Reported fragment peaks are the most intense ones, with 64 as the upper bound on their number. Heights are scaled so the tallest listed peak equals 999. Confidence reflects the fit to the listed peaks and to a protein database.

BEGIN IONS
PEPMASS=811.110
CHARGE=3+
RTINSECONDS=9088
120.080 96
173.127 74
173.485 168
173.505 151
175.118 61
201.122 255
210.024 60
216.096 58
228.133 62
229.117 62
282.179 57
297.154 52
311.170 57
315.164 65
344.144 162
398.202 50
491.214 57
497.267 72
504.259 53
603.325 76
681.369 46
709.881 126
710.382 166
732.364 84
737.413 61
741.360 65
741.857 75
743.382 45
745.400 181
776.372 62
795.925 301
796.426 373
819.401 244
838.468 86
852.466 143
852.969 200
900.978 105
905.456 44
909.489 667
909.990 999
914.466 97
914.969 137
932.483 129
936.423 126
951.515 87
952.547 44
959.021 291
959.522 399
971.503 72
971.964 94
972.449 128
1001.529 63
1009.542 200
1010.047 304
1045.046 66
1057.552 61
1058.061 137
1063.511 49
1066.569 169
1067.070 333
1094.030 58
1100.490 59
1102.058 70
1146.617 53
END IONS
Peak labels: 175.118 -> y1; 681.369 -> y11^2+; 709.881 -> y12^2+; 745.400 -> y13^2+; 795.925 -> y14^2+; 852.466 -> y15^2+; 909.489 -> y16^2+; 959.021 -> y17^2+; 1009.542 -> y18^2+; 1066.569 -> y19^2+; 900.978 -> y16-17^2+; 1057.552 -> y19-18^2+; 1058.061 -> y19-17^2+; 282.179 -> b3-18; 497.267 -> b5-18; 710.382 -> b7-18; 297.154 -> internal SIN-18; 315.164 -> internal SIN; 120.080 -> Imm-F; 796.426 -> y14^2+ isotope; 852.969 -> y15^2+ isotope; 909.990 -> y16^2+ isotope; 959.522 -> y17^2+ isotope; 1010.047 -> y18^2+ isotope; 1067.070 -> y19^2+ isotope
Leading candidate: VSINTVNLTAGPQVMEVTVFRR (90%)
Formula: C106H179N31O32S | Theoretical neutral mass: 2430.3053 Da | Share of listed intensity explained: 62% | Precursor neutral mass: 2430.308 Da | Order taken from the database: V1-I3, P12-R21

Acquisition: This one is from Mus musculus. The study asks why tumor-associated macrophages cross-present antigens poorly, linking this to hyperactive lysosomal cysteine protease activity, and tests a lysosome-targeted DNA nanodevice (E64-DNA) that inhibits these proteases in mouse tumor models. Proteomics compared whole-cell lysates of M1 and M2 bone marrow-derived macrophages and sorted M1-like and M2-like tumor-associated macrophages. Protease for the digest: trypsin. Instrument: Orbitrap Fusion Lumos (fragmentation by HCD).